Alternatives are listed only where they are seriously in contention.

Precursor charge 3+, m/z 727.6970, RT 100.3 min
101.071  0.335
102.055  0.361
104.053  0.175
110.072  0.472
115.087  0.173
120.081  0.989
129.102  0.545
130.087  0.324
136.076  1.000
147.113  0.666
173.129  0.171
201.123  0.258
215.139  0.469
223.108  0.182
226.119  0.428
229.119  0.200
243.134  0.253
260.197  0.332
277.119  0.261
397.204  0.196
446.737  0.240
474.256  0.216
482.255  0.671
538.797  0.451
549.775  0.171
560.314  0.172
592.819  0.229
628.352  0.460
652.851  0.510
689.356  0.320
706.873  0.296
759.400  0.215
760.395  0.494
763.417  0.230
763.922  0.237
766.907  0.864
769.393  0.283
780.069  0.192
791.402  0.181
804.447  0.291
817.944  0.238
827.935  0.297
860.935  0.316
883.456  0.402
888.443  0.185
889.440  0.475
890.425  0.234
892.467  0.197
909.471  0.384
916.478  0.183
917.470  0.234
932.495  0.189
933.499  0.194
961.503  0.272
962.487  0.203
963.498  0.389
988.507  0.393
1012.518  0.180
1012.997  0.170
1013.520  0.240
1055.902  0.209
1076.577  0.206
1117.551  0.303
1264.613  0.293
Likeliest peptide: (ac)-ASYYEILDVPRSASPDDIK
Confidence in the match: 90%
Close rivals: -
Modified residues: acetylation on the N-terminus; Elemental formula: C97H149N23O34; Theoretical neutral mass: 2180.0637 Da; Explained intensity: 25%; Bonds covered: 8 of 18; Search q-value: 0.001; Protein match: DnaJ homolog subfamily B member 2 (Dnajb2, Q9QYI5); Protein positions: 2-20; Measured neutral mass: 2180.069 Da
Explained peaks: 102.055 is immonium E, 129.102 is y1-H2O, 130.087 is y1-NH3, 136.076 is immonium Y, 147.113 is y1, 260.197 is y2, 592.819 is y11^2+, 706.873 is y13^2+, 763.417 is y14^2+, 763.922 is y14^2+ isotope, 827.935 is y15^2+, 909.471 is y16^2+, 988.507 is y9
Apparently also in the isolation window: TSDHRPVVALIDIDIFEVEAEERQK/4 at m/z 728.14, with 560.314 is y4, 689.356 is y5, 760.395 is y6, 889.440 is y7, 892.467 is b8, 963.498 is b9, 1117.551 is y9, 1264.613 is y10

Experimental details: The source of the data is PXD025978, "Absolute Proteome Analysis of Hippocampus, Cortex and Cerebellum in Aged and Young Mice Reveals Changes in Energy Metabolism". Taxonomy: Mus musculus. Conditions of this sample: strain: C57BL/10J; extract: SDS lysate, MED FASP LysC and trypsin digest. Proteins were proteolysed with trypsin. Precursors were fragmented using HCD; instrument: Q Exactive HF.